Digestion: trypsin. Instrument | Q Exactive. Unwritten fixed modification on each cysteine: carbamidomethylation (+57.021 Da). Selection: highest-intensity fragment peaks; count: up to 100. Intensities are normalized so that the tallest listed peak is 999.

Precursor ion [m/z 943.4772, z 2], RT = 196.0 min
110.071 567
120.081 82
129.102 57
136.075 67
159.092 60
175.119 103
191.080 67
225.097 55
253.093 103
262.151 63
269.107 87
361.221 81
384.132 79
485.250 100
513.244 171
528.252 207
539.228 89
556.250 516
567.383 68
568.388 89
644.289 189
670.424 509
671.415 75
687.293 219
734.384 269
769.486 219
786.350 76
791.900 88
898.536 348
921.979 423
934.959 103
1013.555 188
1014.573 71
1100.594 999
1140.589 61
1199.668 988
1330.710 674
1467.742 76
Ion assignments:
ion	m/z
y(1)	175.119
y(2)	262.151
y(3)	361.221
y(6)	670.424
y(7)	769.486
y(8)	898.536
y(9)	1013.555
y(10)	1100.594
y(11)	1199.668
y(12)	1330.710
y(13)	1467.742
y(13)^2	734.384
y(14)^2	791.900
b(1)	191.080
b(4)	556.250
b(5)	687.293
b(6)	786.350
a(4)	528.252
precursor-NH3^2	934.959
internal-DH-CO	225.097
internal-DH	253.093
internal-HM	269.107
internal-DHM	384.132
Imm-H	110.071
Imm-F	120.081
Candidate: [+43.0058]-FLDHMVSDEVPLVVSR
Estimated confidence: 90%
PTMs: carbamylation on the N-terminus
Formula: C83H132N22O26S
Precursor error: -0.3 ppm
Explained intensity: 82%
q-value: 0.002
Measured neutral mass: 1884.940 Da
Order not shown by the fragments: P11-V13